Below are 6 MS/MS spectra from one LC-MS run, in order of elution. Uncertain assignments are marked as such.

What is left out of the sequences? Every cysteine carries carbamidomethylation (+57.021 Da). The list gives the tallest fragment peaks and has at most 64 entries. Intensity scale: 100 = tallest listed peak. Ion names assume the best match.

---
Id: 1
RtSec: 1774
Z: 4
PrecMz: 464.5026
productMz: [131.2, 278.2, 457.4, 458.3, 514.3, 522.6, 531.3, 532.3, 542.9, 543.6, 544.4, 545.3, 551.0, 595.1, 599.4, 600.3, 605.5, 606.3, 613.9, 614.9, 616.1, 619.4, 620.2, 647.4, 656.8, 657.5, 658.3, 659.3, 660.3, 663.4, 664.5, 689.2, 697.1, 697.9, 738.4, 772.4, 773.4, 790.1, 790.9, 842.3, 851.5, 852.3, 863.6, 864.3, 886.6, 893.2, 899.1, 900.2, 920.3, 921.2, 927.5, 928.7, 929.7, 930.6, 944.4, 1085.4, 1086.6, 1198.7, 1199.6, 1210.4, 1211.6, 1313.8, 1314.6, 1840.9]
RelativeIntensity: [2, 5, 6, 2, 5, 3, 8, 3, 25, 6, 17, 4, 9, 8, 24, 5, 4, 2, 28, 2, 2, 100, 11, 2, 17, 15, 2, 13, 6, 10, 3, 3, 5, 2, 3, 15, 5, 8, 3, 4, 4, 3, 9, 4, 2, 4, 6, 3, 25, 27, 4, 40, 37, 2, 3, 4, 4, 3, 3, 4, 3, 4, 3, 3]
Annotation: no assignments
Proposed peptides: not identified

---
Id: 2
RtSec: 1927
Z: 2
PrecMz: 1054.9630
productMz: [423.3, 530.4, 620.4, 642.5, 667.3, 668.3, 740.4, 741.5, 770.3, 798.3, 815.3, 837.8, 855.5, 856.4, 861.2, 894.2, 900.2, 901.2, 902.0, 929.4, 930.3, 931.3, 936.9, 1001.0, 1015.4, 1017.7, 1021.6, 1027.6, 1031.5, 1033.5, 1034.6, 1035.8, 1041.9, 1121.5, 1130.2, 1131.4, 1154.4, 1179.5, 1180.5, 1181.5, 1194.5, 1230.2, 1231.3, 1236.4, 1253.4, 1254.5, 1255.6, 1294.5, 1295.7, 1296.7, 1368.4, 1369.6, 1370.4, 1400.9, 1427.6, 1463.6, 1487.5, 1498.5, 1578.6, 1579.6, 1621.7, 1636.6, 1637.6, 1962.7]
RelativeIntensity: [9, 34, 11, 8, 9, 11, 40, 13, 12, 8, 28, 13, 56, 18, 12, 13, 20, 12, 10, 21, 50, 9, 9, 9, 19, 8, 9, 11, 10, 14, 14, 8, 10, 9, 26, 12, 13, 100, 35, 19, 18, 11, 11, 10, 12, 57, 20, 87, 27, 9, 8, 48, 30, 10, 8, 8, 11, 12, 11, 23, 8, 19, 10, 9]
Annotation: no assignments
Proposed peptides: unidentified

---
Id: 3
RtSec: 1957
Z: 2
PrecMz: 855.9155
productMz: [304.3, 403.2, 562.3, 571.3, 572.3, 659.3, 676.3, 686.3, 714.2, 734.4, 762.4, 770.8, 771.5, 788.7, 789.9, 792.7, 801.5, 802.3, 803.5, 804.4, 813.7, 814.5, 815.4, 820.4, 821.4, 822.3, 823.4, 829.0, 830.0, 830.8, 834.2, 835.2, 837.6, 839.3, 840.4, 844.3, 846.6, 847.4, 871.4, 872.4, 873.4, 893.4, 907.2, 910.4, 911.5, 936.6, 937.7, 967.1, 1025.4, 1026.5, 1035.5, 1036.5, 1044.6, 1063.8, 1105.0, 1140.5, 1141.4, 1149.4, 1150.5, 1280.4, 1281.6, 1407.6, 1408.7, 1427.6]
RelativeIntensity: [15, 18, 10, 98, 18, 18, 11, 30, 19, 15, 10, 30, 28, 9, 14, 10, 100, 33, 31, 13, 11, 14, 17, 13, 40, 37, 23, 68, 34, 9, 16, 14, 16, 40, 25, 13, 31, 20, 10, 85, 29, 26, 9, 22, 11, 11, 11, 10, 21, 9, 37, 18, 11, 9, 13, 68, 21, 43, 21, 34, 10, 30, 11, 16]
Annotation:
y2 +ER: 304.3
y3 +V: 403.2
y5 +PA: 571.3
y6 +D: 686.3
y7 +N[Deamidated]: 801.5
y8 +A: 872.4
y9 +Y: 1035.5
y10 +N: 1149.4
y11 +M: 1280.4
y12 +F: 1427.6
y12++: 714.2
y13++ +L: 770.8
y14++ +V: 820.4
b5: 562.3
b6 +N: 676.3
b7 +Y: 839.3
b8 +A: 910.4
b9 +N[Deamidated]: 1025.4
b10 +D: 1140.5
b13 +PAV: 1407.6
b6-NH3: 659.3
b7-H2O: 821.4
b8-NH3: 893.4
precursor-H2O++: 846.6
y5 13C: 572.3
y7 13C: 802.3
b7 13C: 840.4
y8 13C: 873.4
b8 13C: 911.5
b9 13C: 1026.5
y9 13C: 1036.5
b10 13C: 1141.4
y10 13C: 1150.5
y11 13C: 1281.6
b13 13C: 1408.7
Proposed peptides:
#1 AVLFMNYAN[Deamidated]DPAVER (confidence 99%)
Elemental formula: C76H115N19O24S | Error: +4.8 ppm | Backbone bonds with an ion: 12 of 14

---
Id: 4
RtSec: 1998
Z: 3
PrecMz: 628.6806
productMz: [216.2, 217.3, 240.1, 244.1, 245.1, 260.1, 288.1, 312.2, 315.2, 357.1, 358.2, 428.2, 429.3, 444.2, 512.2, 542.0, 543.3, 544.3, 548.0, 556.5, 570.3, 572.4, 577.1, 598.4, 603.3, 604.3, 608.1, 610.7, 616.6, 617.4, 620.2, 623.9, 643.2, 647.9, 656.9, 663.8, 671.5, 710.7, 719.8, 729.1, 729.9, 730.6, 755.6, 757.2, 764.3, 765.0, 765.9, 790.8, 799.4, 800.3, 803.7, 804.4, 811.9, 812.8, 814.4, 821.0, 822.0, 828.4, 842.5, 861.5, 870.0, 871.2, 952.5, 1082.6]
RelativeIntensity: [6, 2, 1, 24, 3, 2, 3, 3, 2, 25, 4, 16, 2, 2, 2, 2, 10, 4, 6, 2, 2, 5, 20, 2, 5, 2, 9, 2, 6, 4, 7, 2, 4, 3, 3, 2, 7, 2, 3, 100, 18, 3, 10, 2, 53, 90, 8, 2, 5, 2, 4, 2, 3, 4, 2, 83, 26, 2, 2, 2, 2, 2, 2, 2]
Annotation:
y2 +LK: 260.1
y5 +QAL: 572.4
y14++: 729.1
y15++ +A: 764.3
y16++ +L: 821.0
b2 +GW: 244.1
b3 +L: 357.1
b4 +A: 428.2
b8: 799.4
b13++: 656.9
b13-H2O++: 647.9
b5 or y10++: 543.3
b3 13C: 358.2
b4 13C: 429.3
b8 13C: 800.3
Proposed peptides:
#1 GWLAN[Deamidated]GAKPTDTVQALLK (confidence 80%)

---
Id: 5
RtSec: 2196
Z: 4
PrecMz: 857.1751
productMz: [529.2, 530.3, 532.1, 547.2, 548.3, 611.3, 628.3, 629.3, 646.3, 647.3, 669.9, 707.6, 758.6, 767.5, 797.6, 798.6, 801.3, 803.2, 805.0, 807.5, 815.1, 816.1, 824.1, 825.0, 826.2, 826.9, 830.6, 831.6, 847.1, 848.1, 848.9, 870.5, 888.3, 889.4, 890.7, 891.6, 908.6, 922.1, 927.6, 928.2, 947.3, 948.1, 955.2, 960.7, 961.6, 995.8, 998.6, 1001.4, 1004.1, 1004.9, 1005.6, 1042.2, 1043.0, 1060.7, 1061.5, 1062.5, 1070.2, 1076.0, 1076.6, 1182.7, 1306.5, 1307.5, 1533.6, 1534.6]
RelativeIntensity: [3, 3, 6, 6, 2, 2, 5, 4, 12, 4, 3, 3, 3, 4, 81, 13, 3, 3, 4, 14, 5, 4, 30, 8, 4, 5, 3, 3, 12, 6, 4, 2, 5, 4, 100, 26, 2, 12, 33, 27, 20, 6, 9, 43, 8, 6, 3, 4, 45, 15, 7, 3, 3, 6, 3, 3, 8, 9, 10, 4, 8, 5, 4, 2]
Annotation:
y10: 1076.6
y15++: 797.6
y16++ +V: 847.1
y17++ +S: 890.7
y18++ +I: 947.3
y19++ +N: 1004.1
y20++ +L: 1060.7
y22++ +DE: 1182.7
y26+++: 927.6
y27+++ +V: 960.7
y30+++ +TNM: 1076.0
b5: 547.2
b6 +V: 646.3
b10: 1062.5
b12 +DE: 1306.5
b14 +LN: 1533.6
b15++ +I: 824.1
b5-H2O: 529.2
b6-H2O: 628.3
b5 13C: 548.3
b6 13C: 647.3
b12 13C: 1307.5
b14 13C: 1534.6
Proposed peptides:
#1 TVTNMVN[Deamidated]GMLDELNISVPVALHLDHGSYEGAK (confidence 85%)
Elemental formula: C148H237N39O50S2 | Error: +2.0 ppm | Backbone bonds with an ion: 11 of 31

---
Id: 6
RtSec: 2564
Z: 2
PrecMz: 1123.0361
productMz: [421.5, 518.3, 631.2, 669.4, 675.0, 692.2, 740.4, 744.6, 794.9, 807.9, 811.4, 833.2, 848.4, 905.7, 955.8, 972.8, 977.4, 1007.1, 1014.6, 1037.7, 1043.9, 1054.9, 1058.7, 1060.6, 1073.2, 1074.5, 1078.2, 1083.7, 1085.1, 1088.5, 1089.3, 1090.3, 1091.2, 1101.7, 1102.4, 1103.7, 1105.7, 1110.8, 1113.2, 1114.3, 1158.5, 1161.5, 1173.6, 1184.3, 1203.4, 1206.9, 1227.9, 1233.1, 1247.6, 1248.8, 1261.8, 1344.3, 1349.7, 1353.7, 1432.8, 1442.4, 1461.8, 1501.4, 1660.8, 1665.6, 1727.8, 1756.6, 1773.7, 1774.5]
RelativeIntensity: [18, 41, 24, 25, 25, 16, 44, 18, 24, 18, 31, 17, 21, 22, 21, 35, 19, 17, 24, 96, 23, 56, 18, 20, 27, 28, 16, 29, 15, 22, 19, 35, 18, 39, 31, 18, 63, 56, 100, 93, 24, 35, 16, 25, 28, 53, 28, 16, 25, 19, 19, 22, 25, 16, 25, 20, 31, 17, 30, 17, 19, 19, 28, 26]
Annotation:
y4: 518.3
y5 +I: 631.2
y6 +L: 744.6
y8 +DL: 972.8
y9 +E: 1101.7
y14: 1660.8
y15 +I: 1773.7
b16: 1727.8
y9-H2O: 1083.7
b8-H2O: 811.4
y15 13C: 1774.5
Proposed peptides:
#1 N[Deamidated]GDLAIDEDEAEDLLIEIEK (confidence 75%)

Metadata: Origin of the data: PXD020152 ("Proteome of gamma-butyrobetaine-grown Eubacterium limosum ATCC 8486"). The sample was prepared from Eubacterium limosum. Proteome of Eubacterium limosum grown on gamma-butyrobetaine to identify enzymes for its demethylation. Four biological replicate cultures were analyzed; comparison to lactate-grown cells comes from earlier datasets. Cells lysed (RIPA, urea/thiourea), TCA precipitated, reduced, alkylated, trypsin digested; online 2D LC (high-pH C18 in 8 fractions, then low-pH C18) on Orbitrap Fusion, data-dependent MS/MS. enzyme=trypsin. Tandem mass spectra were obtained on Orbitrap Fusion. Fragments were measured at unit resolution, so match them within 0.5 m/z.